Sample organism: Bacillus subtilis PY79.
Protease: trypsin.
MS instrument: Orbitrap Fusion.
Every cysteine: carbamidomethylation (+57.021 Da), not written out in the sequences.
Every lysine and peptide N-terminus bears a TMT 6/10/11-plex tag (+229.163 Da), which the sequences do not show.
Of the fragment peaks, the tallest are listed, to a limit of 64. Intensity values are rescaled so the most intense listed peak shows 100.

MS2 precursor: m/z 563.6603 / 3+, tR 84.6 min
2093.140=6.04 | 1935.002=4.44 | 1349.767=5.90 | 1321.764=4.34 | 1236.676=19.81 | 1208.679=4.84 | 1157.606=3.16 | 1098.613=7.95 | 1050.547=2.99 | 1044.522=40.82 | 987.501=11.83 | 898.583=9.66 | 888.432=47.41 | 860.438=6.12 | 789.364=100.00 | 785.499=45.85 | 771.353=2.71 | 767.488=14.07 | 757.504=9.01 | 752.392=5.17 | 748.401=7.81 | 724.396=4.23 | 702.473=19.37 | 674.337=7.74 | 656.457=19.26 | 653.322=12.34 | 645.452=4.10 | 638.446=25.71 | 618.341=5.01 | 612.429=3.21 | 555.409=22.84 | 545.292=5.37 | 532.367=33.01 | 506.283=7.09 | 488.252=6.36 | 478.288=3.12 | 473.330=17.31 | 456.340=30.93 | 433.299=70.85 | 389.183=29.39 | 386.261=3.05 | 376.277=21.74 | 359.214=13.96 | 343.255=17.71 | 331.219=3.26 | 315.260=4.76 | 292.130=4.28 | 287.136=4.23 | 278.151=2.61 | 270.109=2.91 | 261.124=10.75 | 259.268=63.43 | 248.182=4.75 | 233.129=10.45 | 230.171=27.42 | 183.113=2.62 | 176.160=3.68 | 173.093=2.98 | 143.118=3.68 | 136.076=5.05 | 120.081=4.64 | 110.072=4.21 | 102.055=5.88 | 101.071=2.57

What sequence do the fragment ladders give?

Precursor: m/z 563.6603; charge: 3+; neutral mass: 1687.959 Da.

The y series is read from the C-terminus and starts from water plus a proton (19.018):
y1 376.277: +357.259 = K(+229.16)
y2 433.299: +57.022 = G
y3 532.367: +99.068 = V
y4 645.452: +113.085 = L/I
y5 702.473: +57.021 = G
Delta (MH+ - last y): 986.49 = unidentified residues

b series read N-terminus first; origin at a proton (1.007):
b1 359.214: +358.207 = E with the terminal +229.16
b2 545.292: +186.078 = W
b3 674.337: +129.045 = E
b4 789.364: +115.027 = D
b5 888.432: +99.068 = V
b6 987.501: +99.069 = V
b7 1044.522: +57.021 = G
b8 1157.606: +113.084 = L/I
From the last b ion to the whole peptide (MH+, less water): 513.35 = a gap consistent with K(+229.16) + R

The spectrum is assigned to EWEDVVGLVGK, calculated mass 1687.955 Da. The masses do not tell L from I, so that choice is not read from the ladders.

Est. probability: 0.99
What each peak is: 102.055 = imm(E), 230.171 = tag ion, 331.219 = a1, 359.214 = b1, 376.277 = y1, 433.299 = y2, 532.367 = y3, 545.292 = b2, 645.452 = y4, 674.337 = b3, 702.473 = y5, 771.353 = b4-H2O, 789.364 = b4, 860.438 = a5, 888.432 = b5, 987.501 = b6, 1044.522 = b7, 1157.606 = b8